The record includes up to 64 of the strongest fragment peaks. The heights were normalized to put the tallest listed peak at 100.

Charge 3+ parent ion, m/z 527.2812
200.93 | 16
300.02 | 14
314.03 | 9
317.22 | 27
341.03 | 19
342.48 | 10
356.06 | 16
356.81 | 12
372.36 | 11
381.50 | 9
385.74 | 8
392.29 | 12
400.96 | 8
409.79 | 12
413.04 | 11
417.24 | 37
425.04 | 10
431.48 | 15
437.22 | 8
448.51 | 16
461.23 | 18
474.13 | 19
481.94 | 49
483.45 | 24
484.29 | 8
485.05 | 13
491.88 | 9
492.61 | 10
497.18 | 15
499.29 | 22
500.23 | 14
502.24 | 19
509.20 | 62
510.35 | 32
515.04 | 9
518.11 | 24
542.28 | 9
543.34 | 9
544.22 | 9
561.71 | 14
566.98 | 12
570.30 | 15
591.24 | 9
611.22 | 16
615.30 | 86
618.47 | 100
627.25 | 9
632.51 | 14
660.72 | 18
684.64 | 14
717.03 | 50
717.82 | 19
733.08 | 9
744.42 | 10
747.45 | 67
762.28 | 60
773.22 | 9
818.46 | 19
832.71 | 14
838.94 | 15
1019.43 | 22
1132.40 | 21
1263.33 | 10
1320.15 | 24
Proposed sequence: LMDAALFAEGLMGLK
Confidence: high, 99%
Also possible: nothing close
Modifications: none
Calculated monoisotopic mass: 1578.8150 Da
Precursor mass error: +4.3 ppm
Explained intensity: 48%
Cleavages seen: 10 of 14
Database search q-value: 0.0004
Precursor neutral mass: 1578.822 Da
Stretches of unproven order: L1-A5
Annotation: 618.47 y6; 615.30 b6; 747.45 y7; 762.28 b7; 717.03 b14 2+; 481.94 b9 2+; 417.24 b8 2+; 317.22 y3; 483.45 y9 2+; 1019.43 b10; 502.24 b5; 818.46 y8; 660.72 b13 2+; 632.51 b12 2+; 566.98 b11 2+; 409.79 y8 2+; 543.34 y5-H2O

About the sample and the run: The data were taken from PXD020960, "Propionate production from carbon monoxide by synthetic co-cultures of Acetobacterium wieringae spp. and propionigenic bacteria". The study covers Acetobacterium wieringae and Anaerotignum neopropionicum DSM 3847. Sample details: strain: Acetobacterium wieringae strain JM + Anaerotignum neopropionicum DSM 3847; material: cell pellet; treatment: carbon monoxide with 20 mM acetate; medium: basal medium with 1 mM formate, 0.1 g/L yeast extract, 20 mM acetate, CO/N2/CO2 (50:30:20) headspace; time: day 15; extract: SDS lysate, in-gel trypsin digest; fraction: gel slice 1. The proteins underwent trypsin digestion. Precursors were fragmented using CID; instrument: LTQ Orbitrap. Fragment masses are of low resolution, good to about 0.5 m/z.